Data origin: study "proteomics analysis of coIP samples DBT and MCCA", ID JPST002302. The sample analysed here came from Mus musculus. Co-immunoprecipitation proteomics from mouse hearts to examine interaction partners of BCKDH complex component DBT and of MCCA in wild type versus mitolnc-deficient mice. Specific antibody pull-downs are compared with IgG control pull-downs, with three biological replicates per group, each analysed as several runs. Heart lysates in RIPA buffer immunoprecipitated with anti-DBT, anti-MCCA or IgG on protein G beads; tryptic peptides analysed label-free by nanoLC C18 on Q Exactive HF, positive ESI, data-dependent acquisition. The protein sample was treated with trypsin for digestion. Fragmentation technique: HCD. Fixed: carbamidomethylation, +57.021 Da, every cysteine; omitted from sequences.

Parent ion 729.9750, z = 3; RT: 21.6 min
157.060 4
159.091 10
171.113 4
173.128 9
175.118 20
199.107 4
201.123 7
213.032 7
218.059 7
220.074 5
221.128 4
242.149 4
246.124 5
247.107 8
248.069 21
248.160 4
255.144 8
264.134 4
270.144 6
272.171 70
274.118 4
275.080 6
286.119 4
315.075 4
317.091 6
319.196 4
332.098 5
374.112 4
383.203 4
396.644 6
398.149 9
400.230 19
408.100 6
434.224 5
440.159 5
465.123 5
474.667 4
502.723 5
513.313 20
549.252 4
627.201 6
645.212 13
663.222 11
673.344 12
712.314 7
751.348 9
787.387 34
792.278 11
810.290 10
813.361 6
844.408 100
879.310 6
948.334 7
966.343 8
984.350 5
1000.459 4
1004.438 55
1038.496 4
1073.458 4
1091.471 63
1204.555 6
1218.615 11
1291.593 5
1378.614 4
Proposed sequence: SCCGPTFSSLSCGGGCLQPR
How sure: confident, 99%
Alternative assignments: none in contention
Elemental formula: C86H138N28O31S4 | Calculated monoisotopic mass: 2186.8966 Da | Error: +3.0 ppm | Bond coverage: 16 of 19 | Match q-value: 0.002 | Measured neutral mass: 2186.903 Da | Order not shown by the fragments: S1-C2, P5-T6
Assigned peaks: y8 (844.408); y2 (272.171); y10 (1091.471); y9 (1004.438); y7 (787.387); b2 (248.069); y1 (175.118); y4 (513.313); y3 (400.230); b6-H2O (645.212); y5 (673.344); b6 (663.222); b7-H2O (792.278); b7 (810.290); int. SL-CO (173.128); b9-H2O (966.343); y2-NH3 (255.144); int. SL (201.123); int. CG (218.059); y11 (1204.555); int. CGG (275.080); b8-H2O (879.310); b3 (408.100); y9++ (502.723); b4 (465.123); b9 (984.350); a2 (220.074); y12 (1291.593); y10-H2O (1073.458); y13 (1378.614); int. LQ (242.149); int. PT (199.107); int. PT-CO (171.113); y3-NH3 (383.203)